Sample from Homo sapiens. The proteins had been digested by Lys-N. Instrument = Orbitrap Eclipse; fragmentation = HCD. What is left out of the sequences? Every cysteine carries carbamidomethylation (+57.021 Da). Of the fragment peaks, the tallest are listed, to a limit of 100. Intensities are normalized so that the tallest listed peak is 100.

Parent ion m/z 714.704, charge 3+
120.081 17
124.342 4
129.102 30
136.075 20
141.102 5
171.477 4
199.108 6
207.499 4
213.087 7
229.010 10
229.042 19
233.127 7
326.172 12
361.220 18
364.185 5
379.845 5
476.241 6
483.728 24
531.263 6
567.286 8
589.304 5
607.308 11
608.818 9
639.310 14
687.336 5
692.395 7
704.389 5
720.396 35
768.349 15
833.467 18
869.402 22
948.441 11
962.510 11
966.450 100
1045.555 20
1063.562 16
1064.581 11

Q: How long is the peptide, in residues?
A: A total of 18 residues.

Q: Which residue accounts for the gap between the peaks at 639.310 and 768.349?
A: The residue mass of glutamate (E) is 129.043, which matches the gap of 129.039.

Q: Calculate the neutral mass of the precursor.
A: Mass (neutral) 2141.090 Da, computed as (m/z − 1.00728) × 3.

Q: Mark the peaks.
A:
361.220	y3 +SRV
476.241	y4 +D
639.310	y5 +Y
768.349	y6 +E
869.402	y7 +T
966.450	y8 +P
483.728	y8^2
607.308	b5
720.396	b6 +I
833.467	b7 +L
962.510	b8 +E
1063.562	b9 +T
948.441	y8-18
531.263	y9-18^2
589.304	b5-18
1045.555	b9-18
692.395	a6
199.108	internal PT
364.185	internal SYL
136.075	imm. Y

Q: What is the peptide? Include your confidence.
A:
1. KDSYLILETLPTEYDSRV | near certain